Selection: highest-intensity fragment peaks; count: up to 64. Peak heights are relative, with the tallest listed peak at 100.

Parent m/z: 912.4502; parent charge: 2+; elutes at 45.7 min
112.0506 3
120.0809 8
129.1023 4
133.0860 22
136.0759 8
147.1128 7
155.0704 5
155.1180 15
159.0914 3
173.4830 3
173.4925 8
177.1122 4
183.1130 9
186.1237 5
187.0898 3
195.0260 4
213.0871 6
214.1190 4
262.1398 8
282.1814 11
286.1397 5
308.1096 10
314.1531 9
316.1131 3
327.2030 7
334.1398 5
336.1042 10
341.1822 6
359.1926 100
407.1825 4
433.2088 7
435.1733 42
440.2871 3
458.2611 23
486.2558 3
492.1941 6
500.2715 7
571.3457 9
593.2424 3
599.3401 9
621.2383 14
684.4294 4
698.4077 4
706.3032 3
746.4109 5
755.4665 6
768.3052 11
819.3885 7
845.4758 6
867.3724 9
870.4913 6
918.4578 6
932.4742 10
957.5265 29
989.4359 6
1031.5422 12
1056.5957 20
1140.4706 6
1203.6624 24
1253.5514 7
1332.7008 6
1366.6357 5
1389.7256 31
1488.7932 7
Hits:
  C(cys)LVGEFVSDALLVPDK (fairly high, 85%)
  none of these (very low, 15%)
Elemental formula: C80H130N18O26S2
Monoisotopic mass: 1822.8845 Da
Error: +0.7 ppm
Explained intensity: 69%
Backbone bonds with an ion: 14 of 15
Organism: Homo sapiens
Stretches of unproven order: C1-L2
Peaks accounted for: 359.1926: y3; 435.1733: b3; 1389.7256: y13; 957.5265: y9; 1203.6624: y11; 458.2611: y4; 1056.5957: y10; 621.2383: b5; 768.3052: b6; 308.1096: a2; 336.1042: b2; 571.3457: y5; 867.3724: b7; 262.1398: y2; 120.0809: imm(F); 147.1128: y1; 1253.5514: b11; 1488.7932: y14; 433.2088: VGEF internal; 755.4665: y7; 870.4913: y8; 1332.7008: y12; 492.1941: b4; 213.0871: PD internal; 341.1822: y3-H2O; 1140.4706: b10; 1366.6357: b12; 334.1398: GEF internal; 286.1397: VGE internal; 195.0260: a1; 684.4294: y6; 129.1023: y1-H2O; 407.1825: a3; 593.2424: a5

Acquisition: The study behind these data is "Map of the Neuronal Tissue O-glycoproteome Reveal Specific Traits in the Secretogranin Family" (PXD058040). Material from Homo sapiens was analysed. The sample: strain: SH-SY5Y; material: conditioned culture medium (secretome); genotype: wild type; medium: serum-free RPMI. Protease for the digest: trypsin. Peptides were fragmented with HCD and the spectra were recorded on Orbitrap Fusion.